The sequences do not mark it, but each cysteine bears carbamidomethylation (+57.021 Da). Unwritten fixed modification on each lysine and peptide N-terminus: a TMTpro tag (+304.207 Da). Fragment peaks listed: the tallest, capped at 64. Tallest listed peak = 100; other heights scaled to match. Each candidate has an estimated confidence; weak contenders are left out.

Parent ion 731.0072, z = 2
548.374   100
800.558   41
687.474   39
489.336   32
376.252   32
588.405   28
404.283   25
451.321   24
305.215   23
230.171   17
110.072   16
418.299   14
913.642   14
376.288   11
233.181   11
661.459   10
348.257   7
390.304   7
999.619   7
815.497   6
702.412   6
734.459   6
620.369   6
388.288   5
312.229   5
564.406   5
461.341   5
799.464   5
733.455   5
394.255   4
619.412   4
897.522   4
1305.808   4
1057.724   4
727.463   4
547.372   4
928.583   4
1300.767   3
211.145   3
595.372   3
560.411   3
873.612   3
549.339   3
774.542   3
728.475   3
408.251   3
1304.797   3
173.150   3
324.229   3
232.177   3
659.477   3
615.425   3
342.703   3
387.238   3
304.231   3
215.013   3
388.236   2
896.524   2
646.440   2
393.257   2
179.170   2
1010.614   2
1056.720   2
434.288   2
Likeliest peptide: AIVVLIPK
Conf.: firm, 99%
Modifications: only the fixed ones; Formula: C58[13C]14H127N11[15N]4O15; Theoretical neutral mass: 1459.9987 Da; Error: +0.8 ppm; Share of listed intensity explained: 61%; Bond coverage: 7 of 7; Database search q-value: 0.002; Protein's organism: Homo sapiens
What each peak is: y2 548.374 | b5 800.558 | b4 687.474 | b2 489.336 | b1 376.252 | b3 588.405 | y1 451.321 | tag ion 305.215 | b6 913.642 | y3 661.459 | a1 348.257 | internal-IVV 312.229 | a2 461.341 | internal-IP 211.145 | a3 560.411 | y5 873.612 | y4 774.542 | internal-LIP 324.229 | a4 659.477

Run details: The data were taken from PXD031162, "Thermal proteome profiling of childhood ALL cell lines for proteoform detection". Sample source (organism): Homo sapiens. Recorded for this sample: material: cells; health: childhood B cell precursor acute lymphoblastic leukemia; extract: soluble protein after heat treatment; fraction: 56. Proteolysis: trypsin. How were the spectra acquired? On Q Exactive HF, using HCD.